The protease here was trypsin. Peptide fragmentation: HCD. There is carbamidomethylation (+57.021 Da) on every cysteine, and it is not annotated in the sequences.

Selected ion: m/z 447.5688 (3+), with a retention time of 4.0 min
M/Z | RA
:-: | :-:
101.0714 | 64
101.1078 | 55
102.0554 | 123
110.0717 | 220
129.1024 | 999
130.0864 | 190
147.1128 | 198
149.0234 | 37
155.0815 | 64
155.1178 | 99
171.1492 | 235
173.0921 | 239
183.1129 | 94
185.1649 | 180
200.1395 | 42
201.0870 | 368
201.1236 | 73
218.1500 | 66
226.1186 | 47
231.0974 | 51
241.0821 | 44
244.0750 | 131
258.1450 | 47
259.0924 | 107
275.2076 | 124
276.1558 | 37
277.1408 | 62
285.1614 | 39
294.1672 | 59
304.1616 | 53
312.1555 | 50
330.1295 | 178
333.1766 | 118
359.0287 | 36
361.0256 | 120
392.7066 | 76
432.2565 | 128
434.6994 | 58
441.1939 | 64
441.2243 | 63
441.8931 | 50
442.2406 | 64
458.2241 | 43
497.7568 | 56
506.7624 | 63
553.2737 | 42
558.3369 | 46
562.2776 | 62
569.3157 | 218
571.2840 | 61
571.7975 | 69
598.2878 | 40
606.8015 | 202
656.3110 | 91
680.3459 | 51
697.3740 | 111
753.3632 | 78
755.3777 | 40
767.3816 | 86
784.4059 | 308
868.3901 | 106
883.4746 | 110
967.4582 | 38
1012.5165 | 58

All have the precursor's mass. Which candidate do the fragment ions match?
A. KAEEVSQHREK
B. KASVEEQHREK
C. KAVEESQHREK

Selected: A, KAEEVSQHREK. Matched b and y ions by option: 16 for A, 10 for B and 11 for C.

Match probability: 99%
Fragment annotation:
147.11 y1 +K
276.16 y2 +E
432.26 y3 +R
569.32 y4 +H
285.16 y4^2+
697.37 y5 +Q
784.41 y6 +S
392.71 y6^2+
883.47 y7 +V
442.24 y7^2+
1012.52 y8 +E
506.76 y8^2+
571.28 y9^2+ +E
606.80 y10^2+ +A
200.14 b2 +KA
458.22 b4 +EE
129.10 y1-H2O
130.09 y1-NH3
258.15 y2-H2O
680.35 y5-NH3
767.38 y6-NH3
497.76 y8-H2O^2+
562.28 y9-H2O^2+
598.29 y10-NH3^2+
183.11 b2-NH3
312.16 b3-NH3
441.19 b4-NH3
101.11 a1
441.89 parent-NH3^3+
330.13 int AEE
101.07 Imm-Q
102.06 Imm-E
110.07 Imm-H